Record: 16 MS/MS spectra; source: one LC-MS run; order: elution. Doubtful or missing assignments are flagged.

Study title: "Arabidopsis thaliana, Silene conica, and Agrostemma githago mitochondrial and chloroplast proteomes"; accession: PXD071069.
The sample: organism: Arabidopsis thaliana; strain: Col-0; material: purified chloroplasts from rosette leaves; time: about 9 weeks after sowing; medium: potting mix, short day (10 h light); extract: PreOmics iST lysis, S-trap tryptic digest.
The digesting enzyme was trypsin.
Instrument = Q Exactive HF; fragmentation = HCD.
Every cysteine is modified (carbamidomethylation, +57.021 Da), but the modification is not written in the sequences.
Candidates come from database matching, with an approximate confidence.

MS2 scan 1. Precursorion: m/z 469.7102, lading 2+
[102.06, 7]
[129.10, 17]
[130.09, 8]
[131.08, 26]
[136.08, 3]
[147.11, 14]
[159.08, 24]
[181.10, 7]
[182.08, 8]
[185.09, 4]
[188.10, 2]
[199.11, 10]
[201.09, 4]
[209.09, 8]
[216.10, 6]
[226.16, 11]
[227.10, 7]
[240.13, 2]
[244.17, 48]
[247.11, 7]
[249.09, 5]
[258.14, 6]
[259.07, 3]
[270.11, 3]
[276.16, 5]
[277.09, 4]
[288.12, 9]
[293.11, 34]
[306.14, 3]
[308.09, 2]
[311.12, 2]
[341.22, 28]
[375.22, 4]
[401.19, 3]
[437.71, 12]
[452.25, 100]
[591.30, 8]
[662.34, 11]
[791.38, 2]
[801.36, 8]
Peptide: M(ox)EASEVEK
Conf.: very likely
Molecular formula: C37H63N9O17S
Theoretical neutral mass: 937.4063 Da
Fragment ions: 102.06 imm(E) | 129.10 y1-H2O | 130.09 y1-NH3 | 147.11 y1 | 249.09 a2 | 258.14 y2-H2O | 259.07 b2-H2O | 276.16 y2 | 277.09 b2 | 375.22 y3 | 437.71 precursor-CH4SO++ | 591.30 y5 | 662.34 y6 | 791.38 y7

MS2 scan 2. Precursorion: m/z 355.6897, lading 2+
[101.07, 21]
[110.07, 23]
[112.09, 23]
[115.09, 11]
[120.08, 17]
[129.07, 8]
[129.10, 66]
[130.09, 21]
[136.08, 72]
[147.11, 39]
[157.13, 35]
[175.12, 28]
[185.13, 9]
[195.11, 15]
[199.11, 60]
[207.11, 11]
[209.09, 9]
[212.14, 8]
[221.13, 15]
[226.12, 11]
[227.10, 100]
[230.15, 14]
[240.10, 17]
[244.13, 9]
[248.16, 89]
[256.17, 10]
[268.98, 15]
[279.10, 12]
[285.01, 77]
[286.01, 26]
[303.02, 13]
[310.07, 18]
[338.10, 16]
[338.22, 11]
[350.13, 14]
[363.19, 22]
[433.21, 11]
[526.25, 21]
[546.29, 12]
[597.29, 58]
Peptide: KSSSSSK
Conf.: toss-up
Fragment ions: 129.10 y1-H2O | 130.09 y1-NH3 | 147.11 y1 | 199.11 b2-NH3

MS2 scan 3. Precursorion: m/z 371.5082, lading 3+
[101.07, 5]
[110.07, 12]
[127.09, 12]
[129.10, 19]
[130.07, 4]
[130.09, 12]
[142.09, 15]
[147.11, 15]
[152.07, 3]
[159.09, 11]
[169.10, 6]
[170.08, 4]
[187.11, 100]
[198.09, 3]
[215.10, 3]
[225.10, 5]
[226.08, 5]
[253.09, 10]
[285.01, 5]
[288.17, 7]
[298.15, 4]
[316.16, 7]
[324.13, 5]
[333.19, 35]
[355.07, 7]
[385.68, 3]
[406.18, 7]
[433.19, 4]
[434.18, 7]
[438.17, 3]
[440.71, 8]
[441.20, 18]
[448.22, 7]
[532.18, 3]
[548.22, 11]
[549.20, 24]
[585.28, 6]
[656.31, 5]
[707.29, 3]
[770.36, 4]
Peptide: DVQNAHDWK
Conf.: near certain
Molecular formula: C48H69N15O16
Theoretical neutral mass: 1111.5047 Da
Source protein: Photosystem I chlorophyll a/b-binding protein 5, chloroplastic (LHCA5, Q9C639)
Fragment ions: 101.07 imm(Q) | 110.07 imm(H) | 129.10 y1-H2O | 130.09 y1-NH3 | 147.11 y1 | 159.09 imm(W) | 187.11 a2 | 215.10 b2 | 225.10 int(HD-CO) | 253.09 int(HD) | 316.16 y2-NH3 | 324.13 int(AHD) | 333.19 y2 | 385.68 y6++ | 438.17 int(NAHD) | 440.71 y7-H2O++ | 441.20 y7-NH3++ | 448.22 y3 | 585.28 y4 | 656.31 y5 | 770.36 y6

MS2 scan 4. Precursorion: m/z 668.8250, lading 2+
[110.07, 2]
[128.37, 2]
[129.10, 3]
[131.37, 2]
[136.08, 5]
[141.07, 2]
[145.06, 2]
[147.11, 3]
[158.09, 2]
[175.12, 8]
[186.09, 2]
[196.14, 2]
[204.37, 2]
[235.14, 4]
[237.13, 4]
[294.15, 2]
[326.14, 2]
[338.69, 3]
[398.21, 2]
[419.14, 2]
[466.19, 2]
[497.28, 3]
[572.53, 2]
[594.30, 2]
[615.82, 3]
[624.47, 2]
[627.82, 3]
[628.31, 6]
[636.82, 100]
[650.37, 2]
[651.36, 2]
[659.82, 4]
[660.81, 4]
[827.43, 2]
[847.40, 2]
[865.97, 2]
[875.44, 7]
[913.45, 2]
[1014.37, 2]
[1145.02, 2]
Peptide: SGPRPM(ox)TFSGQR
Conf.: very likely
Molecular formula: C55H89N19O18S
Theoretical neutral mass: 1335.6354 Da
Fragment ions: 145.06 b2 | 158.09 y1-NH3 | 175.12 y1 | 398.21 b4 | 594.30 y5 | 636.82 precursor-CH4SO++ | 659.82 precursor-H2O++ | 875.44 y8-CH4SO | 913.45 b9-CH4SO

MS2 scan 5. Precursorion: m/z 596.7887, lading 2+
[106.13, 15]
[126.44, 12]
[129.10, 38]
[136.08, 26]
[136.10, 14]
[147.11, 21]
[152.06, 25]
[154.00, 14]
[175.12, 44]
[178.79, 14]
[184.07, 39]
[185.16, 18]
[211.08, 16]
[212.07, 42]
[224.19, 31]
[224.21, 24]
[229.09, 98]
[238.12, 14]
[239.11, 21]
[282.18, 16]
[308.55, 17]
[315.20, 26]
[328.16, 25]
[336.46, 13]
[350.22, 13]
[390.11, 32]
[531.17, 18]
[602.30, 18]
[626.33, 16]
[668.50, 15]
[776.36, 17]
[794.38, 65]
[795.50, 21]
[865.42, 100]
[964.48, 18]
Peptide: NNVAGTGFEQR
Conf.: very likely
Molecular formula: C49H77N17O18
Theoretical neutral mass: 1191.5632 Da
Fragment ions: 175.12 y1 | 211.08 b2-H2O | 212.07 b2-NH3 | 229.09 b2 | 328.16 b3 | 776.36 y7-H2O | 794.38 y7 | 865.42 y8 | 964.48 y9

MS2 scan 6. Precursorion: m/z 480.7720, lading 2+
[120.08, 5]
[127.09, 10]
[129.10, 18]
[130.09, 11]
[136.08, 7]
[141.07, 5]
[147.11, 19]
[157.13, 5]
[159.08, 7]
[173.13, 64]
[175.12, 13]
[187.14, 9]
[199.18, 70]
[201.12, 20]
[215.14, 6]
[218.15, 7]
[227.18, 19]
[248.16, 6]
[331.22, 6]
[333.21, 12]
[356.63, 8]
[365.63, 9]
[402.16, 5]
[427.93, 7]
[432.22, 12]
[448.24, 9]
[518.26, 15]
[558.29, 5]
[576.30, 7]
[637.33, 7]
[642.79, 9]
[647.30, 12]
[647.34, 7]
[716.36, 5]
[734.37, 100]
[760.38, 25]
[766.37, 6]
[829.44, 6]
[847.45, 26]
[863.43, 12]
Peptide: ILSAQDSVK
Conf.: near certain
Molecular formula: C41H73N11O15
Theoretical neutral mass: 959.5288 Da
Fragment ions: 129.10 y1-H2O | 130.09 y1-NH3 | 141.07 int(SA-H2O) | 147.11 y1 | 159.08 int(SA) | 173.13 int(LS-CO) | 199.18 a2 | 201.12 int(LS) | 227.18 b2 | 333.21 y3 | 402.16 int(SAQD) | 448.24 y4 | 558.29 y5-H2O | 576.30 y5 | 647.34 y6 | 716.36 y7-H2O | 734.37 y7 | 829.44 y8-H2O | 847.45 y8

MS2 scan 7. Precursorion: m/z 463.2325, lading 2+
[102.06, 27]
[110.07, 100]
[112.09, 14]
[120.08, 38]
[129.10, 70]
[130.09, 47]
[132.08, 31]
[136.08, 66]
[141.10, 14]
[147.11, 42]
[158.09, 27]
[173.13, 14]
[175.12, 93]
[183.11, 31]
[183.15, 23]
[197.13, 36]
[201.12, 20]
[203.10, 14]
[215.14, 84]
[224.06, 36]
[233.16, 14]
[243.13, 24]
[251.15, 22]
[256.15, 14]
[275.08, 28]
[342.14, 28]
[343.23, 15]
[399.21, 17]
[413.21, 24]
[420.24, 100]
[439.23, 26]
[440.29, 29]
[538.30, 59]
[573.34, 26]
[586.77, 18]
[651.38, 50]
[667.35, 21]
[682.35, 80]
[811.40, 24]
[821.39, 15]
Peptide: NCLVYTR
Conf.: near certain
Molecular formula: C39H64N12O12S
Theoretical neutral mass: 924.4487 Da
Fragment ions: 112.09 imm(R-NH3) | 136.08 imm(Y) | 158.09 y1-NH3 | 175.12 y1 | 275.08 b2 | 439.23 y3 | 538.30 y4 | 651.38 y5

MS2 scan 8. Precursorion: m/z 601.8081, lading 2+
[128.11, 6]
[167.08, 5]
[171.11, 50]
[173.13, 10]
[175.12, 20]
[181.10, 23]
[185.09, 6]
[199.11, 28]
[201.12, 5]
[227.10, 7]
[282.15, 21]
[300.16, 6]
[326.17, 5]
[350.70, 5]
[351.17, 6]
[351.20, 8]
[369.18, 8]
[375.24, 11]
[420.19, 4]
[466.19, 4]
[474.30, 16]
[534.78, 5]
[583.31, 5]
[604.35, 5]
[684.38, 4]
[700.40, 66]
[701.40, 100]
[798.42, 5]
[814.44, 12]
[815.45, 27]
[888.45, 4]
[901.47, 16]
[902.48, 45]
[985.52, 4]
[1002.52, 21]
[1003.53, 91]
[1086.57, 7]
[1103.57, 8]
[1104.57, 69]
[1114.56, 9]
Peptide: VTNSYQSIYK
Conf.: toss-up
Fragment ions: 173.13 a2 | 201.12 b2 | 888.45 y7

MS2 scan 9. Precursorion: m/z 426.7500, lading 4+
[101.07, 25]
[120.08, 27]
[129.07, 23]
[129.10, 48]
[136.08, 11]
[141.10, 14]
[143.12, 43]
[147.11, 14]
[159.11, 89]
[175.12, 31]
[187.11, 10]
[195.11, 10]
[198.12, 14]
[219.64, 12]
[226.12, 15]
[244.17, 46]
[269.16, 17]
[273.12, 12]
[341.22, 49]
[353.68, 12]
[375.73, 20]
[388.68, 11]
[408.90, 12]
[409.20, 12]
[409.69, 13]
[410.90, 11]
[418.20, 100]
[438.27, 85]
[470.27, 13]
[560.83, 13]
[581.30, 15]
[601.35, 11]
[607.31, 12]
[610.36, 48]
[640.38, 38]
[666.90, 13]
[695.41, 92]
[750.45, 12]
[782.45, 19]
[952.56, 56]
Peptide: AGSVGIVVRDPSKPPPK
Conf.: near certain
Molecular formula: C76H130N22O22
Theoretical neutral mass: 1702.9730 Da
Fragment ions: 101.07 a2 | 129.07 b2 | 129.10 y1-H2O | 147.11 y1 | 159.11 int(SV-CO) | 187.11 int(SV) | 195.11 int(PP) | 219.64 y4++ | 244.17 y2 | 341.22 y3 | 375.73 y7++ | 438.27 y4 | 470.27 int(VVRD) | 560.83 y10++ | 601.35 y11-H2O++ | 610.36 y11++ | 666.90 y12++ | 695.41 y13++ | 750.45 y7

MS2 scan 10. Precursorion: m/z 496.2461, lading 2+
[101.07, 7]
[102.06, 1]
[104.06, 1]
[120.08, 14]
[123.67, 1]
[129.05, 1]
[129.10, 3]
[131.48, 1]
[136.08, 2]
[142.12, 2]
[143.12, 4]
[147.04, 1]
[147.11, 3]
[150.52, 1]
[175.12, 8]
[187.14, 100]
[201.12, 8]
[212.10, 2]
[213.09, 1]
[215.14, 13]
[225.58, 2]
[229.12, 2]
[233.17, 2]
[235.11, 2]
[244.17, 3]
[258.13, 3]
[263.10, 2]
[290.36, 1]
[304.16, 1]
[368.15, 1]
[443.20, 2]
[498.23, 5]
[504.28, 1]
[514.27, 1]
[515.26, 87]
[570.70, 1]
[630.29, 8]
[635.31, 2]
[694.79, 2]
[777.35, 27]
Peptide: TLFDPNER
Conf.: near certain
Molecular formula: C43H66N12O15
Theoretical neutral mass: 990.4771 Da
Fragment ions: 102.06 imm(E) | 120.08 imm(F) | 175.12 y1 | 187.14 a2 | 212.10 int(PN) | 213.09 int(DP) | 215.14 b2 | 235.11 int(FD-CO) | 258.13 y4++ | 263.10 int(FD) | 304.16 y2 | 498.23 y4-NH3 | 515.26 y4 | 630.29 y5 | 777.35 y6

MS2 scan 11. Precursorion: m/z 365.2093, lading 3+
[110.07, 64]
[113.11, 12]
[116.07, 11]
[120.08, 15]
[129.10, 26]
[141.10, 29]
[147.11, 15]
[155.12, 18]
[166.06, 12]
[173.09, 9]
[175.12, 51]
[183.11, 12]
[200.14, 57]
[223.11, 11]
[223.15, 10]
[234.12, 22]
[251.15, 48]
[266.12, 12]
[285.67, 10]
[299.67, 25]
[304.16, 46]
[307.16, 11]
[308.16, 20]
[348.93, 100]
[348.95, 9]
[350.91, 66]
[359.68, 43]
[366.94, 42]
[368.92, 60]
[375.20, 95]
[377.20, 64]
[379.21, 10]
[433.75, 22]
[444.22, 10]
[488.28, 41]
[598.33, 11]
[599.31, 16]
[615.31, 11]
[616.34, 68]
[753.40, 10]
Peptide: NLLHQIAER
Conf.: near certain
Molecular formula: C47H80N16O14
Theoretical neutral mass: 1092.6040 Da
Fragment ions: 110.07 imm(H) | 175.12 y1 | 200.14 a2 | 223.15 int(LH-CO) | 251.15 int(LH) | 266.12 int(HQ) | 299.67 y5-H2O++ | 304.16 y2 | 375.20 y3 | 377.20 y6++ | 379.21 int(LHQ) | 433.75 y7++ | 488.28 y4 | 598.33 y5-H2O | 599.31 y5-NH3 | 616.34 y5 | 753.40 y6

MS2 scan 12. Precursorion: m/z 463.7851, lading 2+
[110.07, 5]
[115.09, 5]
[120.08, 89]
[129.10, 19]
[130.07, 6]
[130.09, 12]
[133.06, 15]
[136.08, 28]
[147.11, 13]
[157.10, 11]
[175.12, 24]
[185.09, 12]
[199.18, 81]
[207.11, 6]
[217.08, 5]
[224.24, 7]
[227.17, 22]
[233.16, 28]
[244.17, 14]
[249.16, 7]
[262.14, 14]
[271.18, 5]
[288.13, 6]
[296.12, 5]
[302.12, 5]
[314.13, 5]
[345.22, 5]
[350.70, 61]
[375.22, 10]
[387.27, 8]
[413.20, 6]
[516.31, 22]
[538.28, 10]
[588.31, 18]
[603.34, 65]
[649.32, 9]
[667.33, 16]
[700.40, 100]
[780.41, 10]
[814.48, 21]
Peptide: LLPSEVLR
Conf.: near certain
Molecular formula: C42H75N11O12
Theoretical neutral mass: 925.5597 Da
Fragment ions: 157.10 int(PS-CO) | 175.12 y1 | 185.09 int(PS) | 199.18 a2 | 217.08 int(SE) | 227.17 b2 | 271.18 y2-NH3 | 296.12 int(PSE-H2O) | 314.13 int(PSE) | 350.70 y6++ | 387.27 y3 | 413.20 int(PSEV) | 516.31 y4 | 603.34 y5 | 700.40 y6

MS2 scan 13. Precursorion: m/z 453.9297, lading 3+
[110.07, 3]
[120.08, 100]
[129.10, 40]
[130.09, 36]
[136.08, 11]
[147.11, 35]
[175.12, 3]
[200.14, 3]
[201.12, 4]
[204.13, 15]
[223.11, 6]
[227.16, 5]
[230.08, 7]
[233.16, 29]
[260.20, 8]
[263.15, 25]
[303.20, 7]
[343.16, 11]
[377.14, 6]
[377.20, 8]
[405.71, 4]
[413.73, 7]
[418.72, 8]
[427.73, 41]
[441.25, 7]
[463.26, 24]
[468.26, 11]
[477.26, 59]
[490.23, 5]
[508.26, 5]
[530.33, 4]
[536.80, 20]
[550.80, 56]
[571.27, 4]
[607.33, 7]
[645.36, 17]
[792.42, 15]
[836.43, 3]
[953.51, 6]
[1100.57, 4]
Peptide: RRPDVETVFLK
Conf.: near certain
Molecular formula: C61H102N18O17
Theoretical neutral mass: 1358.7670 Da
Source protein: Protein PLASTID TRANSCRIPTIONALLY ACTIVE 12, chloroplastic (PTAC12, F4IHY7)
Fragment ions: 120.08 imm(F) | 129.10 y1-H2O | 130.09 y1-NH3 | 147.11 y1 | 201.12 int(TV) | 204.13 y3++ | 260.20 y2 | 263.15 b4++ | 377.20 b6++ | 418.72 b7-H2O++ | 427.73 b7++ | 468.26 b8-H2O++ | 477.26 b8++ | 508.26 b4-NH3 | 550.80 b9++ | 607.33 b10++ | 836.43 b7-H2O | 953.51 b8 | 1100.57 b9

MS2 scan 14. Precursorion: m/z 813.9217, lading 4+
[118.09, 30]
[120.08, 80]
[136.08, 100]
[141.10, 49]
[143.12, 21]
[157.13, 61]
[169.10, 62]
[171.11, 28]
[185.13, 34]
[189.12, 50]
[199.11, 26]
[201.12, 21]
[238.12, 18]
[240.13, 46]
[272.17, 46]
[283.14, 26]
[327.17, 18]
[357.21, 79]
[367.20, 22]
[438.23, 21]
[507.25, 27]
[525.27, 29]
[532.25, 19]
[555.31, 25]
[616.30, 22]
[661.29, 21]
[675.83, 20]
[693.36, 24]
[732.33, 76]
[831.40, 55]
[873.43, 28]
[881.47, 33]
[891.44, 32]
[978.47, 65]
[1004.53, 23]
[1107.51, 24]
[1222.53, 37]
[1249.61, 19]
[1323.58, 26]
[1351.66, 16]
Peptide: AILSEFTEIPPENRVPSSTTTTPASAPTPAAV
Conf.: very likely
Molecular formula: C143H230N36O50
Theoretical neutral mass: 3251.6562 Da
Fragment ions: 118.09 y1 | 120.08 imm(F) | 157.13 a2 | 171.11 y2-H2O | 185.13 b2 | 189.12 y2 | 240.13 int(PAA) | 327.17 int(PASA) | 357.21 y4 | 367.20 int(APTP) | 438.23 int(PTPAA) | 525.27 int(PASAPT) | 555.31 y6 | 873.43 b8-H2O | 881.47 y10 | 891.44 b8 | 1004.53 b9

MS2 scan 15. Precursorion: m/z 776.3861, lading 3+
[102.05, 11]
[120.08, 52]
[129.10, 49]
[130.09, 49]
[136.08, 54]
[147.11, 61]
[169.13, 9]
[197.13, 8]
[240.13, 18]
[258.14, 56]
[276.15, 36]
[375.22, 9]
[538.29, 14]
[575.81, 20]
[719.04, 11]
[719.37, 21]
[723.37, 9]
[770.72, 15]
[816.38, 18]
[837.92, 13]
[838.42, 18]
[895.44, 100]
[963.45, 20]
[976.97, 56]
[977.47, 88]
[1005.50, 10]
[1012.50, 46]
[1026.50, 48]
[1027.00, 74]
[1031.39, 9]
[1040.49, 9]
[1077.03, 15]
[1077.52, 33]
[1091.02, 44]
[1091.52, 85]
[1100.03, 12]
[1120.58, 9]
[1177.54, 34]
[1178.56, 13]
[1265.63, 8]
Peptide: KFAELSGNDIFKGDAASSNVEK
Conf.: toss-up
Fragment ions: 102.05 imm(E) | 120.08 imm(F) | 129.10 y1-H2O | 130.09 y1-NH3 | 147.11 y1 | 258.14 y2-H2O | 276.15 y2 | 375.22 y3 | 976.97 b19++ | 977.47 b19++ isotope | 1026.50 b20++ | 1027.00 b20++ isotope | 1091.02 b21++ | 1091.52 y21-NH3++ | 1100.03 y21++

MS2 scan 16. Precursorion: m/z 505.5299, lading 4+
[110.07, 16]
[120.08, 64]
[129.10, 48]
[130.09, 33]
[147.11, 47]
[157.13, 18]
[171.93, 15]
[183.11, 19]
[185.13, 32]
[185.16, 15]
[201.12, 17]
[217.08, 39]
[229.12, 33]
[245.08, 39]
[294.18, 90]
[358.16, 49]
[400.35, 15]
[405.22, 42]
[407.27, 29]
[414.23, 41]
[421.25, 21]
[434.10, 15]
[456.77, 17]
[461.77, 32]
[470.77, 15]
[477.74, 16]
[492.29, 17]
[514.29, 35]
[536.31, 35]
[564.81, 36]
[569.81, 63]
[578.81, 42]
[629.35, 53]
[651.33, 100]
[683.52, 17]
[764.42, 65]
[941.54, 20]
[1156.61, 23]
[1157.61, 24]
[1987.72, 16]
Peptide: LAVHAHPTLSEVLDELFK
Conf.: near certain
Molecular formula: C93H147N23O27
Theoretical neutral mass: 2018.0837 Da
Fragment ions: 110.07 imm(H) | 120.08 imm(F) | 129.10 y1-H2O | 130.09 y1-NH3 | 147.11 y1 | 157.13 a2 | 183.11 int(LS-H2O) | 185.13 b2 | 201.12 int(LS) | 217.08 int(SE) | 229.12 int(EV) | 245.08 int(DE) | 294.18 y2 | 358.16 int(LDE) | 405.22 b8-H2O++ | 407.27 y3 | 414.23 b8++ | 421.25 b4 | 461.77 b9-H2O++ | 470.77 b9++ | 492.29 b5 | 514.29 b10++ | 536.31 y4 | 569.81 b11-H2O++ | 578.81 b11++ | 629.35 b6 | 651.33 y5 | 764.42 y6 | 1156.61 b11 | 1157.61 b11 isotope